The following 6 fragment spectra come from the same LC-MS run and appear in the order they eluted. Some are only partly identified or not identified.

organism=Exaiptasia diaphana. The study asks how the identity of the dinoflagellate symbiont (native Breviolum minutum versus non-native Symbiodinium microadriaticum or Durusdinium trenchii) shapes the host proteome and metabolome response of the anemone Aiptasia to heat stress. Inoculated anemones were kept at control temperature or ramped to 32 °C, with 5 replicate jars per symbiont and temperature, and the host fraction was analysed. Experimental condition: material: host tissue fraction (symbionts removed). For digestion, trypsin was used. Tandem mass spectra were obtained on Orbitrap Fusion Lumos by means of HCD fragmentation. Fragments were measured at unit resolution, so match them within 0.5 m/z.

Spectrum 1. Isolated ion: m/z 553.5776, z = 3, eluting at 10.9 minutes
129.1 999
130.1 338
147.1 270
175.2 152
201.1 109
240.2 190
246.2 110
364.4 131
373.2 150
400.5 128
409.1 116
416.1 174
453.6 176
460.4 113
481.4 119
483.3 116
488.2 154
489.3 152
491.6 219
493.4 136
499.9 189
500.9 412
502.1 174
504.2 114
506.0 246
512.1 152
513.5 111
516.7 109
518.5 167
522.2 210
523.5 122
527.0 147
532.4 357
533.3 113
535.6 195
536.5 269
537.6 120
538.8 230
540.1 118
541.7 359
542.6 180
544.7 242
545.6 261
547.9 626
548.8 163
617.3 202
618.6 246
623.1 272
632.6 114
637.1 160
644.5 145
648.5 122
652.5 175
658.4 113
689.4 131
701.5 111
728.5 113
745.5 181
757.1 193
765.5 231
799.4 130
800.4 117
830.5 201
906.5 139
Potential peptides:
- [Carbamidomethyl]-SHDEC[Carbamidomethyl]NNKEIEAR - 30%
- SH[Carbamidomethyl]DEC[Carbamidomethyl]NNKEIEAR - 30%
Annotation for the leading candidate: 547.9 -> precursor-H2O+++, 617.3 -> y5, 745.5 -> y6, 488.2 -> y4, 175.2 -> y1, 373.2 -> y6++, 689.4 -> y11++, 246.2 -> y2

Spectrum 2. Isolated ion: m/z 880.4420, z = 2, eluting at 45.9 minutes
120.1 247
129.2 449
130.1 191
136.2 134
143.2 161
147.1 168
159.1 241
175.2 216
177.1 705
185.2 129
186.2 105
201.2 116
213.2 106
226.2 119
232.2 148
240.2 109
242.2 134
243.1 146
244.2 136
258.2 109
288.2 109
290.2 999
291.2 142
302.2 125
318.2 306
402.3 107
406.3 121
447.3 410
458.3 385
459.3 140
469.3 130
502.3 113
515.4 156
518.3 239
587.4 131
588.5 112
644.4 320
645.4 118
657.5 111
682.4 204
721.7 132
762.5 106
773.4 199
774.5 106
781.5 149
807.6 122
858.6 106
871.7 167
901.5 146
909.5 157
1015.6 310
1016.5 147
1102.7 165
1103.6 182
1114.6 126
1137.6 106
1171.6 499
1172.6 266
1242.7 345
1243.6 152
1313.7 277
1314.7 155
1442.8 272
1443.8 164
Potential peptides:
- [Carbamidomethyl]-FLEAAGVNKEWPEGR - 70%
Annotation: 290.2 -> a2, 177.1 -> a1, 1171.6 -> y10, 447.3 -> b3, 458.3 -> y4, 1242.7 -> y11, 644.4 -> y5, 1015.6 -> y8, 318.2 -> b2, 1313.7 -> y12, 1442.8 -> y13, 1172.6 -> y10 isotope, 120.1 -> imm. F, 159.1 -> imm. W, 518.3 -> b4, 175.2 -> y1, 773.4 -> y6, 871.7 -> precursor-H2O++, 1443.8 -> y13 isotope, 1314.7 -> y12 isotope, 1243.6 -> y11 isotope, 232.2 -> y2, 1016.5 -> y8 isotope, 901.5 -> y7, 459.3 -> y4 isotope, 1114.6 -> y9, 645.4 -> y5 isotope, 657.5 -> y12++, 774.5 -> y6 isotope

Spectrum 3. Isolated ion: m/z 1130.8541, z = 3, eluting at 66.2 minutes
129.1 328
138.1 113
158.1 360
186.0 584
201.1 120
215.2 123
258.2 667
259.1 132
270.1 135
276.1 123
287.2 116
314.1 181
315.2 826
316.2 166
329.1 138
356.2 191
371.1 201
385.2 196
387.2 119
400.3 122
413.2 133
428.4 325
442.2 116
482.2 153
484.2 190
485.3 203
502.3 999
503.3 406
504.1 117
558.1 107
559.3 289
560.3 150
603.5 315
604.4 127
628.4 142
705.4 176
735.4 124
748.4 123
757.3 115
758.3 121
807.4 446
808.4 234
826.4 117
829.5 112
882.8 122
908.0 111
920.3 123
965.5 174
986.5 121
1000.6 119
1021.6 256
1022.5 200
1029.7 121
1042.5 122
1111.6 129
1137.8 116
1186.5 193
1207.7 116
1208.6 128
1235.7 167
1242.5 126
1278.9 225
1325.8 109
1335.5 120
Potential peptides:
- [Carbamidomethyl]-GAEIAEGIDDVEEFHNTEVAADTLGFTPEEK - 35%
Annotation: 502.3 -> y4, 315.2 -> b3, 258.2 -> y2-H2O, 186.0 -> b2, 807.4 -> y7, 503.3 -> y4 isotope, 158.1 -> a2, 129.1 -> y1-H2O, 428.4 -> b4, 603.5 -> y5, 1021.6 -> y9, 808.4 -> y7 isotope, 485.3 -> y4-NH3, 1022.5 -> y9 isotope, 484.2 -> y4-H2O, 628.4 -> b6, 604.4 -> y5 isotope, 276.1 -> y2, 400.3 -> a4, 387.2 -> y3-H2O, 826.4 -> b15-H2O++, 287.2 -> a3, 1207.7 -> y11

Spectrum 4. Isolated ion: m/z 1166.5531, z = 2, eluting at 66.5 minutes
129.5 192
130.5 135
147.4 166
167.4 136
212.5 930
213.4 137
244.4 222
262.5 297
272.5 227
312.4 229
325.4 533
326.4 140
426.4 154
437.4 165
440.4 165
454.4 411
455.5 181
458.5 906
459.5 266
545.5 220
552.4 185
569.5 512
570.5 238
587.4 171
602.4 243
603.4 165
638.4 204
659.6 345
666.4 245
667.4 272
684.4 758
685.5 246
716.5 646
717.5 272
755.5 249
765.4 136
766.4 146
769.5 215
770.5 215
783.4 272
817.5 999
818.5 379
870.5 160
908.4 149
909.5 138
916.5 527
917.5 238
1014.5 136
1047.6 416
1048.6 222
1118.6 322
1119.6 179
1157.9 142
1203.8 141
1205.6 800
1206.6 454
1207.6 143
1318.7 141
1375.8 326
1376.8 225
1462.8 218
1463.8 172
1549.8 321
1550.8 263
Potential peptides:
- PNLEDDVSSGISAMVTGGGSPVDK - 98%
Mods: none
Chemical formula: C96H158N26O39S
Backbone bonds with an ion: 21 of 23
Organism: Exaiptasia diaphana
Annotation: 817.5 -> y9, 212.5 -> b2, 458.5 -> y4, 1205.6 -> y13, 684.4 -> b6, 716.5 -> y8, 325.4 -> b3, 916.5 -> y10, 569.5 -> b5, 1206.6 -> y13 isotope, 1047.6 -> y11, 454.4 -> b4, 818.5 -> y9 isotope, 659.6 -> y7, 1375.8 -> y15, 1118.6 -> y12, 1549.8 -> y17, 262.5 -> y2, 717.5 -> y8 isotope, 783.4 -> b7, 667.4 -> b6-NH3, 459.5 -> y4 isotope, 1550.8 -> y17 isotope, 755.5 -> a7, 685.5 -> b6 isotope, 666.4 -> b6-H2O, 602.4 -> y6, 917.5 -> y10 isotope, 570.5 -> b5 isotope, 1376.8 -> y15 isotope, 1048.6 -> y11 isotope, 545.5 -> y5, 1462.8 -> y16, 552.4 -> b5-NH3, 1119.6 -> y12 isotope, 1463.8 -> y16 isotope, 147.4 -> y1, 437.4 -> b4-NH3, 440.4 -> y4-H2O, 870.5 -> b8, 426.4 -> a4, 766.4 -> b7-NH3, 1157.9 -> precursor-H2O++, 1318.7 -> y14, 765.4 -> b7-H2O, 1014.5 -> b10

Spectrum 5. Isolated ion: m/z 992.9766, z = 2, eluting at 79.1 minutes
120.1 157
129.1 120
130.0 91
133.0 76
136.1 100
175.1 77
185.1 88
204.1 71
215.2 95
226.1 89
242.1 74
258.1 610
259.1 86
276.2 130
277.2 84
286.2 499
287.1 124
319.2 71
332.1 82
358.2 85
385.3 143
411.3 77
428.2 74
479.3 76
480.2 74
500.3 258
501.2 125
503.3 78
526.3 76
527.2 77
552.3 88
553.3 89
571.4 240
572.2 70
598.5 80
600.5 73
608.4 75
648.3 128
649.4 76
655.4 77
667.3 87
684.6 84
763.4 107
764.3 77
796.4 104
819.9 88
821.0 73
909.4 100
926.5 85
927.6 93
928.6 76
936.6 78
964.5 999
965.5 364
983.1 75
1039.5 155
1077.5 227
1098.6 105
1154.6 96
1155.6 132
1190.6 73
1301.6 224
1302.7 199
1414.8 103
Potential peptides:
- [Carbamidomethyl]-DLVDAIFDLYDSNKDGK - 40%
- D[Carbamidomethyl]LVDAIFDLYDSNKDGK - 20%
Annotation for the leading candidate: 258.1 -> a2, 286.2 -> b2, 500.3 -> b4, 571.4 -> b5, 1301.6 -> y11, 1302.7 -> y11 isotope, 120.1 -> imm. F, 1039.5 -> y9, 385.3 -> b3, 648.3 -> y6, 129.1 -> y1-H2O, 763.4 -> y7, 1414.8 -> y12, 909.4 -> y8-NH3, 136.1 -> imm. Y, 1154.6 -> y10, 553.3 -> b5-H2O, 926.5 -> y8, 319.2 -> y3, 204.1 -> y2

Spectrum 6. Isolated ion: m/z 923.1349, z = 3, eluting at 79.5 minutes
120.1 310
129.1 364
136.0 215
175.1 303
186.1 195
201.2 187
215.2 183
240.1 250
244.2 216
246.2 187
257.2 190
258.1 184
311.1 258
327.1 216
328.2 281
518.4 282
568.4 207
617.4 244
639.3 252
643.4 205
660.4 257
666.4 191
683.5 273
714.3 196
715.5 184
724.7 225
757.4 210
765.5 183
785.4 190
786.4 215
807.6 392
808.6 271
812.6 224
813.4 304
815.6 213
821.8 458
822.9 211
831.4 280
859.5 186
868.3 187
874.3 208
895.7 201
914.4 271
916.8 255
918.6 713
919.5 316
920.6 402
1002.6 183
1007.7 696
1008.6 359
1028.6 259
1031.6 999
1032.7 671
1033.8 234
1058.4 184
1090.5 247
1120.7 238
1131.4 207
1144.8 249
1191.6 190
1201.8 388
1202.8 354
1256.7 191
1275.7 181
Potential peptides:
- QQAQEAM[Oxidation]SEGKLEEAISLFTEAIVK selected as M+1 - 90%
Mods: oxidation on M7
Chemical formula: C119H196N30O43S
Backbone bonds with an ion: 8 of 24
Annotation: 1007.7 -> y9, 920.6 -> y8, 807.6 -> y7, 129.1 -> y1-H2O or b2++, 1008.6 -> y9 isotope, 120.1 -> imm. F, 328.2 -> b3, 660.4 -> y6, 639.3 -> b6-NH3, 1120.7 -> y10, 786.4 -> b7-NH3, 568.4 -> b5-NH3, 257.2 -> b2, 785.4 -> b7-H2O, 246.2 -> y2, 1058.4 -> b10-H2O